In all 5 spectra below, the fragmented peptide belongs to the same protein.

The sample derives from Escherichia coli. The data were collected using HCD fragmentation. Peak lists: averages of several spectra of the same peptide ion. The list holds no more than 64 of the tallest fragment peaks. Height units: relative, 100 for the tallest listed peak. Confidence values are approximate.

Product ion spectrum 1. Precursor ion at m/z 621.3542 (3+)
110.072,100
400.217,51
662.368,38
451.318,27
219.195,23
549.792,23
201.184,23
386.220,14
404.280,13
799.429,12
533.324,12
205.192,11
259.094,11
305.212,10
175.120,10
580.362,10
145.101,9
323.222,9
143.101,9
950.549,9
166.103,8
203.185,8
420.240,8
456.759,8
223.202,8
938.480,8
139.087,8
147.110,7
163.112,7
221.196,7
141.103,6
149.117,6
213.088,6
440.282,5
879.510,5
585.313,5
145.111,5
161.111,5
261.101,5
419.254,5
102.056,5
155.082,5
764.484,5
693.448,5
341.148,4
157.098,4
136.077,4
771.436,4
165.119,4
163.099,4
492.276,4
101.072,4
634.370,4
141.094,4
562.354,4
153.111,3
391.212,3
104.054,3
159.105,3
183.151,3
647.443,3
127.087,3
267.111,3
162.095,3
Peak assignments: {"y1+": 451.318, "y2+": 580.362, "y3+": 693.448, "y4+": 764.484, "y5+": 879.510, "y6+": 950.549, "b1+": 404.280, "b2+": 533.324, "b3+": 662.368, "b4+": 799.429, "b4++": 400.217, "b5++": 456.759, "b6++": 492.276, "b7++": 549.792, "b8++": 585.313, "y2-H2O+": 562.354, "b4-H2O++": 391.212, "a3+": 634.370, "a4+": 771.436, "internal EE": 259.094, "internal EH": 267.111, "E immonium": 102.056, "H immonium": 110.072, "cleaved tag": 305.212}
Proposed sequence: [iTRAQ8plex]-VEEHIADALEK[iTRAQ8plex], 0.99

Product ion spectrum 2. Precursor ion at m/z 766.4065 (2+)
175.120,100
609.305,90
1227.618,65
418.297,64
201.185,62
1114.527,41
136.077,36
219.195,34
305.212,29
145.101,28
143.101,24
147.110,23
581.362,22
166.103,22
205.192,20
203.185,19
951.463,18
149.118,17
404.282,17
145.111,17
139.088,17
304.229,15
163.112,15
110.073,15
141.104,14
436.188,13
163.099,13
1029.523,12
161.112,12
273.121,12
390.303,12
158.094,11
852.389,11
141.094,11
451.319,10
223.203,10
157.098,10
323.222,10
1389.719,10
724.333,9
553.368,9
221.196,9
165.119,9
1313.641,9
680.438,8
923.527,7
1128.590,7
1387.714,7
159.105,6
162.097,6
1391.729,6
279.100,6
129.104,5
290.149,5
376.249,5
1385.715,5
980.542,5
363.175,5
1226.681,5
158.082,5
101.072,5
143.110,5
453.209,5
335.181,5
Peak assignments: {"y1+": 175.120, "y2+": 290.149, "y3+": 453.209, "y5+": 609.305, "y6+": 724.333, "y7+": 852.389, "y8+": 951.463, "y9+": 1114.527, "b1+": 418.297, "b2+": 581.362, "b3+": 680.438, "b5+": 923.527, "b6+": 980.542, "y1-NH3+": 158.094, "y2-NH3+": 273.121, "y3-NH3+": 436.188, "a1+": 390.303, "a2+": 553.368, "internal GV-CO": 129.104, "internal GV": 157.098, "internal YD": 279.100, "Q immonium": 101.072, "Y immonium": 136.077, "cleaved tag": 305.212}
Proposed sequence: [iTRAQ8plex]-LYVQDGVYDR, 0.99

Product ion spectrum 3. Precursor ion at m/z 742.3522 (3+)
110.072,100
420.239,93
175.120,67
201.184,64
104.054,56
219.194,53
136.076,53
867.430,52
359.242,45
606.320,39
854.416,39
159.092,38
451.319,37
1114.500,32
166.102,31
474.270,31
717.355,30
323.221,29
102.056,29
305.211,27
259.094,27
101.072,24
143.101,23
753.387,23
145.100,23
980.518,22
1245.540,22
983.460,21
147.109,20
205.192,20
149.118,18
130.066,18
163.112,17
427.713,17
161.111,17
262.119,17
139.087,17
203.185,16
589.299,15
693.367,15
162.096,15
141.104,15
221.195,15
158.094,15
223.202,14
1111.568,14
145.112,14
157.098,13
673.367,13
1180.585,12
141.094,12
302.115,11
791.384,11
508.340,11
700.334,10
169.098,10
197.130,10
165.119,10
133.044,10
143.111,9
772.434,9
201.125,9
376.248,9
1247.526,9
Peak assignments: {"y1+": 175.120, "y3+": 359.242, "y4+": 474.270, "y5+": 589.299, "y6+": 717.355, "y7+": 854.416, "y7++": 427.713, "y8+": 983.460, "y9+": 1114.500, "y10+": 1245.540, "b1+": 420.239, "b2+": 606.320, "b3+": 753.387, "b4+": 867.430, "b5+": 980.518, "b6+": 1111.568, "y1-NH3+": 158.094, "y6-NH3+": 700.334, "internal FN": 262.119, "Q immonium": 101.072, "E immonium": 102.056, "M immonium": 104.054, "H immonium": 110.072, "W immonium": 159.092, "cleaved tag": 305.211}
Proposed sequence: [iTRAQ8plex]-N[Deamidated]WFNLMMEHQDDLAR, 0.99

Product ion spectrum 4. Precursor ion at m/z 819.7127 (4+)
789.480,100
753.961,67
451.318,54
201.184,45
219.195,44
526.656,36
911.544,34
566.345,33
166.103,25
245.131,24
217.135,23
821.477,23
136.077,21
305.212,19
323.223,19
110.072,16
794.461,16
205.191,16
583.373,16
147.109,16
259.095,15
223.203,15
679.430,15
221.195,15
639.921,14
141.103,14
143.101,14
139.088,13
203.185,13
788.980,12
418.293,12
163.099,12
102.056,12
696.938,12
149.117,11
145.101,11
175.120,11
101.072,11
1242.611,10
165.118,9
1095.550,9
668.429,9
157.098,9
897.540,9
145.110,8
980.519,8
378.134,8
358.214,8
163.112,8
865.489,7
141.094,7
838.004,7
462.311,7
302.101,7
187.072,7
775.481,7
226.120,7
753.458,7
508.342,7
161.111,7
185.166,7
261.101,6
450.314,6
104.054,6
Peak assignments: {"y1+": 451.318, "y2+": 566.345, "y3+": 679.430, "y4+": 794.461, "y5+": 865.489, "y6+": 980.519, "y7+": 1095.550, "y8+": 1242.611, "b3++": 462.311, "b5++": 583.373, "b6++": 639.921, "b7++": 668.429, "b8++": 696.938, "b9++": 753.961, "b10++": 789.480, "b11++": 838.004, "b12++": 911.544, "internal DDA": 302.101, "internal PFI": 358.214, "internal FDD": 378.134, "E immonium": 102.056, "cleaved tag": 305.212}
Proposed sequence: [iTRAQ8plex]-K[iTRAQ8plex]VSLELGGNAPFIVFDDADLDK[iTRAQ8plex], 0.99

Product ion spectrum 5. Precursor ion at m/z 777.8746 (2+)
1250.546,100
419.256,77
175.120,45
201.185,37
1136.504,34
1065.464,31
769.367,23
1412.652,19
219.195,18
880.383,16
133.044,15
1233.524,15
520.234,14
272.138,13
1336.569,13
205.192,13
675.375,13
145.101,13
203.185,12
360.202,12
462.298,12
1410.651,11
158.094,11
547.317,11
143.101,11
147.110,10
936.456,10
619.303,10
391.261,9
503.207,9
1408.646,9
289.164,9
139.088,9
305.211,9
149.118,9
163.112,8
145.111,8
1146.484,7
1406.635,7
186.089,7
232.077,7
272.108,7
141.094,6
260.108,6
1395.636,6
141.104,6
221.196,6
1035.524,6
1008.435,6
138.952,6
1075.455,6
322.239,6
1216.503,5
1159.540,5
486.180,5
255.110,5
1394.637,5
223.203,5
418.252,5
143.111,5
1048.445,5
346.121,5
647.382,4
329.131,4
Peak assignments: {"y1+": 175.120, "y2+": 289.164, "y3+": 360.202, "y4+": 520.234, "y5+": 619.303, "y7+": 880.383, "y8+": 1008.435, "y9+": 1065.464, "y10+": 1136.504, "b1+": 419.256, "b3+": 547.317, "b4+": 675.375, "b6+": 936.456, "b7+": 1035.524, "y1-NH3+": 158.094, "y2-NH3+": 272.138, "y4-NH3+": 503.207, "y9-NH3+": 1048.445, "a1+": 391.261, "a2+": 462.298, "a4+": 647.382, "precursor-NH3++": 769.367, "internal GQ": 186.089, "internal C[Carbamidomethyl]A": 232.077, "internal C[Carbamidomethyl]V": 260.108, "internal C[Carbamidomethyl]AN": 346.121, "C(cam) immonium": 133.044, "cleaved tag": 305.211}
Proposed sequence: [iTRAQ8plex]-NAGQTC[Carbamidomethyl]VC[Carbamidomethyl]ANR, 0.99

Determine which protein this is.
Succinate-semialdehyde dehydrogenase [NADP(+)] GabD (gabD, P25526).

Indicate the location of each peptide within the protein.
NWFNLMMEHQDDLAR (78-92), KVSLELGGNAPFIVFDDADLDK (251-272), NAGQTCVCANR (284-294), LYVQDGVYDR (295-304), VEEHIADALEK (340-350).

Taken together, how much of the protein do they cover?
69 of the 482 residues, or 14%.